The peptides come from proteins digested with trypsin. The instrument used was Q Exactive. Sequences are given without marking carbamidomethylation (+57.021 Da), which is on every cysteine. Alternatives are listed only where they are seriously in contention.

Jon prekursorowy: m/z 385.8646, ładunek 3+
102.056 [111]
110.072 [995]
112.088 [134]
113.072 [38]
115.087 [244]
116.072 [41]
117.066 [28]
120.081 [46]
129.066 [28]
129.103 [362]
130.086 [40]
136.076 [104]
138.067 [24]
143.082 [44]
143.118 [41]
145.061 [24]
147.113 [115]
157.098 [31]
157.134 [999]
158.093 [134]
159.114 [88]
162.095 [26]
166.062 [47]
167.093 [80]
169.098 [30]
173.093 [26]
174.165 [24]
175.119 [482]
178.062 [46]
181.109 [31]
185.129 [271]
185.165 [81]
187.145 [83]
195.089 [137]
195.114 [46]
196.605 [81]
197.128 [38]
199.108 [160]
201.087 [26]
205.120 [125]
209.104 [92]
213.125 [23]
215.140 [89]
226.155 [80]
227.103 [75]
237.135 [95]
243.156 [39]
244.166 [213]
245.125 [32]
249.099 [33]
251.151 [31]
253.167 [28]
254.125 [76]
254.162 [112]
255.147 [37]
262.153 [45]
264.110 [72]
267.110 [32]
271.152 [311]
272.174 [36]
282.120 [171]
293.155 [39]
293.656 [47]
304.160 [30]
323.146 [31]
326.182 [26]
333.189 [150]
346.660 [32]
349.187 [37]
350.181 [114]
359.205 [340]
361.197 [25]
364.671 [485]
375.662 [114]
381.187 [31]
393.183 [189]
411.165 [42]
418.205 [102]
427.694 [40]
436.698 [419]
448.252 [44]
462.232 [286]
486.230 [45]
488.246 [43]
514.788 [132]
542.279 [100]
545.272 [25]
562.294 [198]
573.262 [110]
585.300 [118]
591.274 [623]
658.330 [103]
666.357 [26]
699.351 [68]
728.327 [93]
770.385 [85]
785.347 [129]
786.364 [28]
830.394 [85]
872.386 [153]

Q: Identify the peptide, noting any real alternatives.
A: ALVSGHEEASR
Confidence: 0.99

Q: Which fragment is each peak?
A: 175.12 = y1; 262.15 = y2; 333.19 = y3; 462.23 = y4; 591.27 = y5; 728.33 = y6; 364.67 = y6++; 785.35 = y7; 393.18 = y7++; 872.39 = y8; 436.70 = y8++; 486.23 = y9++; 185.13 = b2; 158.09 = y1-NH3; 245.13 = y2-NH3; 573.26 = y5-H2O; 427.69 = y8-H2O++; 157.13 = a2; 117.07 = internal SG-CO; 145.06 = internal SG; 167.09 = internal GH-CO; 173.09 = internal EA-CO; 195.09 = internal GH; 201.09 = internal EA; 249.10 = internal HE-H2O; 264.11 = internal SGH-H2O; 267.11 = internal HE; 282.12 = internal SGH; 381.19 = internal VSGH; 411.17 = internal SGHE; 102.06 = Imm-E; 110.07 = Imm-H; 112.09 = Imm-R-NH3

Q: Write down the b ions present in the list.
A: b2.

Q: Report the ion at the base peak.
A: For m/z 157.134, the assignment is a2: the first 2 residues (AL), charge 1+, minus CO.